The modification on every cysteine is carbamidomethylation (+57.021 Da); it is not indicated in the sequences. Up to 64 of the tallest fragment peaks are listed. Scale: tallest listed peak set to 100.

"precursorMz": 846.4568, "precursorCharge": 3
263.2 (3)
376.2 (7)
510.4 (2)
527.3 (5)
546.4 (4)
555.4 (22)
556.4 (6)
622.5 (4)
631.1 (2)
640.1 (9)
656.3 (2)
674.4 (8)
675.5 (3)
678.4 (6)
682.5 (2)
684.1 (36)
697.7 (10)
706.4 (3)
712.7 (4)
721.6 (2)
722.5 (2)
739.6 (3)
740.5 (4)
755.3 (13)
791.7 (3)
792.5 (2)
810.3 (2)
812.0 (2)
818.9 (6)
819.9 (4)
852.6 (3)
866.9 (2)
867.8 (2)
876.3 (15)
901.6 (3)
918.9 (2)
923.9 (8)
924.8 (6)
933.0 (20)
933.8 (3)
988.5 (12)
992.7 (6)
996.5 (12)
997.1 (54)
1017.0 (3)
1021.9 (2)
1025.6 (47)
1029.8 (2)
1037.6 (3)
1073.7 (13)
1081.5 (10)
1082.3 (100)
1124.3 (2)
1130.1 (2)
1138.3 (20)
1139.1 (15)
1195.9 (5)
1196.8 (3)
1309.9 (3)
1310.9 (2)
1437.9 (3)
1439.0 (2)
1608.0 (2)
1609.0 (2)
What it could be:
1. ARTLIPSLANKIDDQNLQGILDE, 0.99
Molecular formula: C109H185N31O38
Mass error: -0.4 ppm
Backbone bonds with an ion: 15 of 22
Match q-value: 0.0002
Protein's organism: Schizosaccharomyces pombe
Neutral mass: 2536.349 Da
Peak identities:
263.2 (3) y2
376.2 (7) y3
510.4 (2) ?
527.3 (5) ?
546.4 (4) y5
555.4 (22) b5
556.4 (6) b5 isotope
622.5 (4) ?
631.1 (2) b12-H2O++
640.1 (9) b12++
656.3 (2) ?
674.4 (8) y6
675.5 (3) y6 isotope
678.4 (6) ?
682.5 (2) ?
684.1 (36) b19+++
697.7 (10) b13++
706.4 (3) ?
712.7 (4) ?
721.6 (2) ?
722.5 (2) b7-NH3
739.6 (3) b7
740.5 (4) ?
755.3 (13) b14++
791.7 (3) ?
792.5 (2) ?
810.3 (2) ?
812.0 (2) ?
818.9 (6) b15++
819.9 (4) ?
852.6 (3) b8
866.9 (2) ?
867.8 (2) ?
876.3 (15) b16++
901.6 (3) y8
918.9 (2) ?
923.9 (8) ?
924.8 (6) ?
933.0 (20) b17++
933.8 (3) ?
988.5 (12) ?
992.7 (6) ?
996.5 (12) b18++
997.1 (54) ?
1017.0 (3) ?
1021.9 (2) ?
1025.6 (47) ?
1029.8 (2) y9
1037.6 (3) b10
1073.7 (13) ?
1081.5 (10) b20++
1082.3 (100) ?
1124.3 (2) ?
1130.1 (2) ?
1138.3 (20) b21++
1139.1 (15) ?
1195.9 (5) b22++
1196.8 (3) ?
1309.9 (3) ?
1310.9 (2) ?
1437.9 (3) ?
1439.0 (2) ?
1608.0 (2) ?
1609.0 (2) ?

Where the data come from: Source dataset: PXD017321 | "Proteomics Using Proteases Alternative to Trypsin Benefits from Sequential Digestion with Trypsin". The sample comes from Schizosaccharomyces pombe OY26. Experimental condition: strain: oy26; material: whole cell lysate; extract: in-gel digest with GluC. Protease for the digest: Glu-C. Recorded with CID fragmentation (instrument: LTQ Orbitrap Elite). MS2 resolution: low (0.5 m/z tolerance).